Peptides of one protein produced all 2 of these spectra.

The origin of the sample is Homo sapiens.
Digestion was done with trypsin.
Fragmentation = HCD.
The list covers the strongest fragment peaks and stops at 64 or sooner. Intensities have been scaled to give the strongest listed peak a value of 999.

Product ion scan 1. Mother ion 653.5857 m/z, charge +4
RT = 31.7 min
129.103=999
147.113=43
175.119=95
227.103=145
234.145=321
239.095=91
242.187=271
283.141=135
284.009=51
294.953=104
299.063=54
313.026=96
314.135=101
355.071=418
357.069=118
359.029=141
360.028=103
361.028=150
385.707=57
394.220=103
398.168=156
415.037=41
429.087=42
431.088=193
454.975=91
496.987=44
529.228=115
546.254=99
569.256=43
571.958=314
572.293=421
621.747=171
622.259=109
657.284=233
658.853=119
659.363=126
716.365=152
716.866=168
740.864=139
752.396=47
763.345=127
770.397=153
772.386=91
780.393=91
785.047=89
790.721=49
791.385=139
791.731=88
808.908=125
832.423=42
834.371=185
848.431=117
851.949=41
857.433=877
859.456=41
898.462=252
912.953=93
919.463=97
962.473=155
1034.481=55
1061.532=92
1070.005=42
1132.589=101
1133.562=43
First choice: LKPESSQQPGQDALAVKAGHGYDSK
Chance of being right: 0.99
Other possibilities: n/a
Matched peaks: {"y1-H2O": 129.103, "y1": 147.113, "y2": 234.145, "b2": 242.187, "internal-QPG": 283.141, "internal-PES": 314.135, "b7++": 385.707, "internal-KAGH": 394.220, "internal-PGQD": 398.168, "internal-PESSQ": 529.228, "y5": 569.256, "y17+++": 571.958, "y17+++ M+1": 572.293, "internal-PESSQQ": 657.284, "y13++": 658.853, "y14++": 716.365, "y14++ M+1": 716.866, "b7-H2O": 752.396, "y7": 763.345, "b7": 770.397, "y15++": 780.393, "y23+++": 790.721, "y16++": 808.908, "y8": 834.371, "y17-H2O++": 848.431, "y17++": 857.433, "b8": 898.462, "y18-NH3++": 912.953, "y9": 962.473, "y10": 1061.532, "y11": 1132.589}

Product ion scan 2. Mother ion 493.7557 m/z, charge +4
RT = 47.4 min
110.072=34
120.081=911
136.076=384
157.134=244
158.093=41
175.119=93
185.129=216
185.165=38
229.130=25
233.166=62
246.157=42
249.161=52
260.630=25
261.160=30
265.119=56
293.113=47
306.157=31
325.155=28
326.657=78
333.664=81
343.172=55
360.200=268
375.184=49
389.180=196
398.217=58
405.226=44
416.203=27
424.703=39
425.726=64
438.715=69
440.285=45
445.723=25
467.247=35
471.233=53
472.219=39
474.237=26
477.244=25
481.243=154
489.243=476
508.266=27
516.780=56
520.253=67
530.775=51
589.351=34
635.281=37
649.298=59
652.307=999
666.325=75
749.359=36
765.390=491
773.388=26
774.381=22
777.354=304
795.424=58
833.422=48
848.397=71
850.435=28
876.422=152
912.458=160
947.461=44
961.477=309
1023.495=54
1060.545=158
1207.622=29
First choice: LAPAHVDEQVFLYENAR
Chance of being right: 0.99
Other possibilities: n/a
Matched peaks: {"Imm-H": 110.072, "Imm-F": 120.081, "Imm-Y": 136.076, "a2": 157.134, "y1-NH3": 158.093, "y1": 175.119, "b2": 185.129, "y2-NH3": 229.130, "internal-FL-CO": 233.166, "y2": 246.157, "internal-FL": 261.160, "internal-YE-CO": 265.119, "internal-YE": 293.113, "internal-PAH": 306.157, "y5++": 326.657, "y3-NH3": 343.172, "y3": 360.200, "internal-PAHV": 405.226, "y4-H2O": 471.233, "y4-NH3": 472.219, "b9++": 481.243, "y4": 489.243, "internal-PAHVD": 520.253, "b10++": 530.775, "b6": 589.351, "y5-NH3": 635.281, "internal-PAHVDE": 649.298, "y5": 652.307, "y6": 765.390, "b8": 833.422, "y7": 912.458, "b9": 961.477, "b10": 1060.545, "b11": 1207.622}

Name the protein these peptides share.
E3 SUMO-protein ligase ZBED1 (ZBED1, O96006).

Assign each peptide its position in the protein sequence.
LKPESSQQPGQDALAVKAGHGYDSK (97-121), LAPAHVDEQVFLYENAR (636-652).

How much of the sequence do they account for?
covered=42; length=694 residues; coverage=6%